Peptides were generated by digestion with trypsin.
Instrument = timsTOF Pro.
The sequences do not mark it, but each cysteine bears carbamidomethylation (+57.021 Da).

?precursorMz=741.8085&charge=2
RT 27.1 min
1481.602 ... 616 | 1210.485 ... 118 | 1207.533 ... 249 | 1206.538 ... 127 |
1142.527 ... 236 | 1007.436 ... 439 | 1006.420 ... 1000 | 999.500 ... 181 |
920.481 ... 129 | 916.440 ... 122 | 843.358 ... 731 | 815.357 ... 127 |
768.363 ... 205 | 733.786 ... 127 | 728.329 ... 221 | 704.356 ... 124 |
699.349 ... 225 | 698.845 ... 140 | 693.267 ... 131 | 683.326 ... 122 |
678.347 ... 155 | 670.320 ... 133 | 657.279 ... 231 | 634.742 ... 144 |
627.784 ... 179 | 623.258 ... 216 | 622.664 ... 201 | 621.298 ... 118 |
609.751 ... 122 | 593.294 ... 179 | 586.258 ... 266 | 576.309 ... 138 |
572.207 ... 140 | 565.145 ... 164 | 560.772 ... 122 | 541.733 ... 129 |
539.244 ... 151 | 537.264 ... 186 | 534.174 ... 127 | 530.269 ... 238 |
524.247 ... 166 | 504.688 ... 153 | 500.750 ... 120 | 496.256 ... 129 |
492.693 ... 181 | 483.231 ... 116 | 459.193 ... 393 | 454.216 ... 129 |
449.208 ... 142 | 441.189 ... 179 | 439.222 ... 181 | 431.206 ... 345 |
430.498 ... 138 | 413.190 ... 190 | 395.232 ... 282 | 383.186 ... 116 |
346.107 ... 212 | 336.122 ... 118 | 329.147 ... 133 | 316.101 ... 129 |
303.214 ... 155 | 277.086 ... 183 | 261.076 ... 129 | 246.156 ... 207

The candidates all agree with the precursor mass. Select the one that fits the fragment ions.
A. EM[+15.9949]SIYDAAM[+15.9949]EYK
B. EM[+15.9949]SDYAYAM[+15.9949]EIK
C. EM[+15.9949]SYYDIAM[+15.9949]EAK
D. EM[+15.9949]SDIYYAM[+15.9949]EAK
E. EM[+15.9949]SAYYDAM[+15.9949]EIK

Candidate A: EM[+15.9949]SIYDAAM[+15.9949]EYK.

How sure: 0.99
Annotated peaks:
mz,ion
1006.420,y8
843.358,y7
459.193,b4-H2O
586.258,y4
728.329,y6
346.107,b3-H2O
277.086,b2
439.222,y3
593.294,y5-CH4SO
1206.538,y10
336.122,a3